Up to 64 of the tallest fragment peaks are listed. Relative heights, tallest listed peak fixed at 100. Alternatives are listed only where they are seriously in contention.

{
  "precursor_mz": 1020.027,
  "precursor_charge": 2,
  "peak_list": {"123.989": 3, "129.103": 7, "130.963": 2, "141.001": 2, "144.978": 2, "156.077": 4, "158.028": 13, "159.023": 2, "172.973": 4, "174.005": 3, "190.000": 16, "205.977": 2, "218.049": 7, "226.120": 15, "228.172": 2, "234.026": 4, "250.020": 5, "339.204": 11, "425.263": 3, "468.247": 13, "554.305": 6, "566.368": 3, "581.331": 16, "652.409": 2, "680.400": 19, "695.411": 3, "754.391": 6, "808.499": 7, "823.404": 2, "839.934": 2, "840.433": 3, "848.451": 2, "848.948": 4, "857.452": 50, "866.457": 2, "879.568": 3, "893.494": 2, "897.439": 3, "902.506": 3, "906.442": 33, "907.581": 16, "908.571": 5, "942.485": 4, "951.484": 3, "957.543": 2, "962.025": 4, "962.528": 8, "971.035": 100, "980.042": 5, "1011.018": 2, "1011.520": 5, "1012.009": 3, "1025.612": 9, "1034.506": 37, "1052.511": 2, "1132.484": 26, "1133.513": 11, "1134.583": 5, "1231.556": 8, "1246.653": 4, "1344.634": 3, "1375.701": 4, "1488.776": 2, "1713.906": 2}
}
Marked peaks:
156.08: y1
425.26: y3
554.31: y4
754.39: y6
1132.48: y9
1231.56: y10
1344.63: y11
906.44: y15 2+
228.17: b2
566.37: b5
695.41: b6
808.50: b7
942.49: b16 2+
823.40: y7-H3PO4
1034.51: y9-H3PO4
1246.65: y11-H3PO4
1375.70: y12-H3PO4
1488.78: y13-H3PO4
1713.91: y15-H3PO4
857.45: y15-H3PO4 2+
897.44: y15-H2O 2+
893.49: b16-H3PO4 2+
971.04: precursor-H3PO4 2+
1011.02: precursor-H2O 2+
1011.52: precursor-NH3 2+
226.12: internal PQ
339.20: internal PQL
468.25: internal PQLE
581.33: internal PQLEI
680.40: internal PQLEIV
1012.01: precursor-NH3 2+ isotope
Likeliest peptide: KVPQLEIVPNS(ph)AEERLH
Confidence: 0.99
Other possibilities: -
Molecular formula: C86H144N25O30P; Calculated monoisotopic mass: 2038.0249 Da; Explained intensity: 71%; Observed mass: 2038.039 Da

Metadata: Derived from Mus musculus. Experimental condition: material: sperm; extract: acid-extracted protein, gel band of protamine 1 and 2. Which instrument? Q Exactive.